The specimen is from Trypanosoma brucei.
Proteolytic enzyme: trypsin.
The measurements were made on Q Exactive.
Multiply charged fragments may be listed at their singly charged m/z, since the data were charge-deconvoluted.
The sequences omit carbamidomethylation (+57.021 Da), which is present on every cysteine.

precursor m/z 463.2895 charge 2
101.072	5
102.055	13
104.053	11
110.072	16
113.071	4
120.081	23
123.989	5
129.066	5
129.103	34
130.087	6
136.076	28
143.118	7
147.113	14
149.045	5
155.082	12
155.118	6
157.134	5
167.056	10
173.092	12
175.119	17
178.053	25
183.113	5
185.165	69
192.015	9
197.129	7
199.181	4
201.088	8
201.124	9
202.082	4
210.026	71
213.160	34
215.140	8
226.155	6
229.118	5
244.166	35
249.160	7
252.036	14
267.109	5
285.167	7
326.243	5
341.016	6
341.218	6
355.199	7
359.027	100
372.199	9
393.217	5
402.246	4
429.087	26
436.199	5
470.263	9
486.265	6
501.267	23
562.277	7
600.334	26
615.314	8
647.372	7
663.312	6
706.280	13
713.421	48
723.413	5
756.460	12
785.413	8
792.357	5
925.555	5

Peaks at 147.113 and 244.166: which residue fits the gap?
Measured gap 97.053 versus residue mass 97.053: a match to proline (P).

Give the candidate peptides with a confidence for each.
VILVGAEPK
Confidence: 99%

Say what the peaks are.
{"147.113": "y1", "244.166": "y2", "501.267": "y5", "600.334": "y6", "713.421": "y7", "213.160": "b2", "326.243": "b3", "129.103": "y1-H2O", "130.087": "y1-NH3", "226.155": "y2-H2O", "355.199": "y3-H2O", "185.165": "a2", "341.218": "int(LVGA)", "102.055": "immonium E"}

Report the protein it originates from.
5'-3' exoribonuclease 2 (Tb07.26A24.100, Q57XA6), residues 826 to 834.